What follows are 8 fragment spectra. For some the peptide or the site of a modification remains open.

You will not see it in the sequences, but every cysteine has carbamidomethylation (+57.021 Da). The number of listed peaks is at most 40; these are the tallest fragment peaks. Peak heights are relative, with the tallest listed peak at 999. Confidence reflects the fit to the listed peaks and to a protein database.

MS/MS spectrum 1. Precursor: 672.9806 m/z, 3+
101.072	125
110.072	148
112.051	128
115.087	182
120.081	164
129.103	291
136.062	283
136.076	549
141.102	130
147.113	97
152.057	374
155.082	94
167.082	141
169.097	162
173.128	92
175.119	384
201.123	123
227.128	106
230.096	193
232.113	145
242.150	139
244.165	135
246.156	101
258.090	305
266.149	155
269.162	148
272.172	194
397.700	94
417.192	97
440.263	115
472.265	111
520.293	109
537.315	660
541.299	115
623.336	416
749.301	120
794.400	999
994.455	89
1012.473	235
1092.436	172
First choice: ERS(+79.97)LSNIDDIPCPPAPR
Estimated confidence: 55%
Competing matches: ERSLS(+79.97)NIDDIPCPPAPR, 30%
Localization is not certain.
Organism: Neurospora crassa
Assignments, taking the likeliest candidate: {"y1": 175.119, "y2": 272.172, "y4": 440.263, "y5": 537.315, "y5²⁺": 269.162, "y7": 794.400, "y7²⁺": 397.700, "y5-NH3": 520.293, "b6-H2O": 749.301, "b9-H3PO4": 1012.473, "b9-H2O": 1092.436, "internal-PPA": 266.149}

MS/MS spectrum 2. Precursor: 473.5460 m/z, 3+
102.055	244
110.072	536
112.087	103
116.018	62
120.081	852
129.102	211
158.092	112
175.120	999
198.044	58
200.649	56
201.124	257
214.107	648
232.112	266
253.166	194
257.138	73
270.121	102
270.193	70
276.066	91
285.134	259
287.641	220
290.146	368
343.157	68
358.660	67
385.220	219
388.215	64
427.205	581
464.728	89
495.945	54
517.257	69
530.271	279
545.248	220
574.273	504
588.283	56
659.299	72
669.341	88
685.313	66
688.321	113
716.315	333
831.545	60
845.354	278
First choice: LRDCNGEFHDR
Estimated confidence: 99%
Matched intensity: 81%; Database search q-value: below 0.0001; Organism: Neurospora crassa
Assignments: {"y1": 175.120, "y2": 290.146, "y3": 427.205, "y3²⁺": 214.107, "y4": 574.273, "y4²⁺": 287.641, "b2": 270.193, "b3": 385.220, "b4": 545.248, "b5": 659.299, "b6": 716.315, "b6²⁺": 358.660, "b7": 845.354, "y1-NH3": 158.092, "y5-H2O": 685.313, "y5-H2O²⁺": 343.157, "b2-NH3": 253.166, "a4": 517.257, "a6": 688.321, "internal-FH-CO": 257.138, "internal-DC": 276.066, "internal-FH": 285.134, "imm(E)": 102.055, "imm(H)": 110.072, "imm(R-NH3)": 112.087, "imm(F)": 120.081}

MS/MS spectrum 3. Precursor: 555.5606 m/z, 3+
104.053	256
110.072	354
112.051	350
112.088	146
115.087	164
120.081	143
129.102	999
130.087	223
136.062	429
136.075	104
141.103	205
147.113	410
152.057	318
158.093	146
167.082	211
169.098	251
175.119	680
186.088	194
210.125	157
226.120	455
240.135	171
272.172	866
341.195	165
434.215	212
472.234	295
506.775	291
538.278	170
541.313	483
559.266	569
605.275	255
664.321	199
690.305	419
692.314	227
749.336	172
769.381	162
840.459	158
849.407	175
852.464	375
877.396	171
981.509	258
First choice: RYNNGSGQMSMS(+79.97)PR
Estimated confidence: 98%
Matched intensity: 41%; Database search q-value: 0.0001; Organism: Neurospora crassa
Assignments: {"y1": 175.119, "y2": 272.172, "b3": 434.215, "b5": 605.275, "b6": 692.314, "b7": 749.336, "b8": 877.396, "y1-NH3": 158.093, "y3-H3PO4": 341.195, "y4-H3PO4": 472.234, "y5-H3PO4": 559.266, "y6-H3PO4": 690.305, "a6": 664.321, "imm(M)": 104.053, "imm(R-NH3)": 112.088, "imm(Y)": 136.075}

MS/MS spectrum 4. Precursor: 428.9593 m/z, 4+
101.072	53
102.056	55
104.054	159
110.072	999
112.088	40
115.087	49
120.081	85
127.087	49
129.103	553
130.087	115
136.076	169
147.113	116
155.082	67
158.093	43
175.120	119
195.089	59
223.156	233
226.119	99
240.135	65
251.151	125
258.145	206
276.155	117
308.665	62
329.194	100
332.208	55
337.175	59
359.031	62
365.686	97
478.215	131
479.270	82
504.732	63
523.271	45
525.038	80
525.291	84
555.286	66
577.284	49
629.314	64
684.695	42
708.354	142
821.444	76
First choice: HIVEHGGYDKVSDEK
Estimated confidence: 99%
Matched intensity: 67%; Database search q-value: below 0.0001; Organism: Neurospora crassa
Assignments: {"y1": 147.113, "y2": 276.155, "y4": 478.215, "y5": 577.284, "b2": 251.151, "b4²⁺": 240.135, "b5²⁺": 308.665, "b6²⁺": 337.175, "b7²⁺": 365.686, "b9²⁺": 504.732, "y1-H2O": 129.103, "y1-NH3": 130.087, "y2-H2O": 258.145, "b3-H2O": 332.208, "a2": 223.156, "internal-HG": 195.089, "imm(E)": 102.056, "imm(H)": 110.072, "imm(Y)": 136.076}

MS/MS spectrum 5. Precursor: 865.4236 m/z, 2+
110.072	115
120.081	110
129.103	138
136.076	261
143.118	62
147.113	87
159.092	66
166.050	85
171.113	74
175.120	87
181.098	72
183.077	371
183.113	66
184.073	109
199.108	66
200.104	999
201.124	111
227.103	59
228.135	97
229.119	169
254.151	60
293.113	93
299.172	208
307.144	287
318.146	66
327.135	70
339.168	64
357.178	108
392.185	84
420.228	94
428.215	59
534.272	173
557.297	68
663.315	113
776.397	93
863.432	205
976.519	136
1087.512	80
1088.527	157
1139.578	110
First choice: AQVEYYLSLENLCK
Estimated confidence: 99%
Matched intensity: 76%; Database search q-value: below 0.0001; Organism: Neurospora crassa
Assignments: {"y1": 147.113, "y2": 307.144, "y3": 420.228, "y4": 534.272, "y5": 663.315, "y6": 776.397, "y7": 863.432, "y8": 976.519, "y9": 1139.578, "b2": 200.104, "b3": 299.172, "b4": 428.215, "y1-H2O": 129.103, "b2-NH3": 183.077, "internal-LS-H2O": 183.113, "internal-LS": 201.124, "internal-QV": 228.135, "internal-VE": 229.119, "internal-EY": 293.113, "internal-YY": 327.135, "internal-QVE-H2O": 339.168, "internal-QVE": 357.178, "internal-VEY": 392.185, "imm(Y)": 136.076}

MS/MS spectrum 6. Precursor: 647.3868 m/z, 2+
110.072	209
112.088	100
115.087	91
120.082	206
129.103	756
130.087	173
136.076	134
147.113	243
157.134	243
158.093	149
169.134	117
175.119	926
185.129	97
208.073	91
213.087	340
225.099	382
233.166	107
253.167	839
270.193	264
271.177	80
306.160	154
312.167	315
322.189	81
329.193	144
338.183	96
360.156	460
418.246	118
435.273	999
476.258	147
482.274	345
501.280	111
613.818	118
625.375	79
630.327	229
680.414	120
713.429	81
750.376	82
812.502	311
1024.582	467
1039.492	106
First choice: LRPDVVIATPGR
Estimated confidence: 99%
Matched intensity: 48%; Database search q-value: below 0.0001; Organism: Neurospora crassa
Assignments: {"y1": 175.119, "y3": 329.193, "y5": 501.280, "y7": 713.429, "y8": 812.502, "y10": 1024.582, "b2": 270.193, "b4": 482.274, "b6": 680.414, "y1-NH3": 158.093, "y3-NH3": 312.167, "b2-NH3": 253.167, "internal-IA-CO": 157.134, "internal-IA": 185.129, "internal-PD": 213.087, "imm(R-NH3)": 112.088}

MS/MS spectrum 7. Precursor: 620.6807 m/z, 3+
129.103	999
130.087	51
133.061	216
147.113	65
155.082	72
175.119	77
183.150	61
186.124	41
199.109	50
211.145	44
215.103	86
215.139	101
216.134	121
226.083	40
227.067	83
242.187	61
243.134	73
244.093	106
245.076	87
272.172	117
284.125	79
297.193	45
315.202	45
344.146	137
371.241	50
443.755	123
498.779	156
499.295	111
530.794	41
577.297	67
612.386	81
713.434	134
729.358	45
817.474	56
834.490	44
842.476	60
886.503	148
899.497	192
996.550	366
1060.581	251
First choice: SKVDELKPEFQNIGKK
Estimated confidence: 90%
Matched intensity: 36%; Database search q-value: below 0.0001; Organism: Neurospora crassa
Assignments: {"y1": 147.113, "y7": 834.490, "y9": 1060.581, "y9²⁺": 530.794, "b2": 216.134, "b3": 315.202, "y1-H2O": 129.103, "y1-NH3": 130.087, "b2-NH3": 199.109, "b3-H2O": 297.193}

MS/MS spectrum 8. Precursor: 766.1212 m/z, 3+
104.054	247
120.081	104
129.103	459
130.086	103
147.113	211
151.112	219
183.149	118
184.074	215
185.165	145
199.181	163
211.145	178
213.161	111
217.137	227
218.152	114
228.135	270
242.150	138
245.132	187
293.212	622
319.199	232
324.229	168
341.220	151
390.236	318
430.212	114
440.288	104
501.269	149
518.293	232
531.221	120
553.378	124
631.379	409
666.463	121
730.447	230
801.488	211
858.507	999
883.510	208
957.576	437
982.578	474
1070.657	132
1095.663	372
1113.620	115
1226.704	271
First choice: KTPIIIGCVIMIVGAVLQATAK
Estimated confidence: 99%
Matched intensity: 84%; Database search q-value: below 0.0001; Organism: Neurospora crassa
Assignments: {"y1": 147.113, "y2": 218.152, "y3": 319.199, "y4": 390.236, "y5": 518.293, "y6": 631.379, "y7": 730.447, "y8": 801.488, "y9": 858.507, "y10": 957.576, "y11": 1070.657, "b4": 440.288, "b5": 553.378, "b6": 666.463, "b8": 883.510, "b9": 982.578, "b10": 1095.663, "b11": 1226.704, "y1-H2O": 129.103, "y1-NH3": 130.086, "y5-NH3": 501.269, "internal-PI-CO": 183.149, "internal-VI-CO": 185.165, "internal-PI": 211.145, "internal-VI": 213.161, "internal-IM-CO": 217.137, "internal-VGA": 228.135, "internal-LQ": 242.150, "internal-IM": 245.132, "internal-PII": 324.229, "internal-VLQ": 341.220, "internal-IGCV": 430.212, "imm(M)": 104.054}

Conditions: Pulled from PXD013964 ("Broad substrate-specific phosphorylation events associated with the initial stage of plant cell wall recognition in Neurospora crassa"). Source organism: Neurospora crassa. Mycelia lysed, reduced, alkylated, trypsin digested, C18 desalted; 200 µg peptides enriched for phosphopeptides by Fe3+-NTA IMAC; label-free LC-MS/MS on Q Exactive (HF) for global and phospho-proteome. Peptides were generated by digestion with trypsin.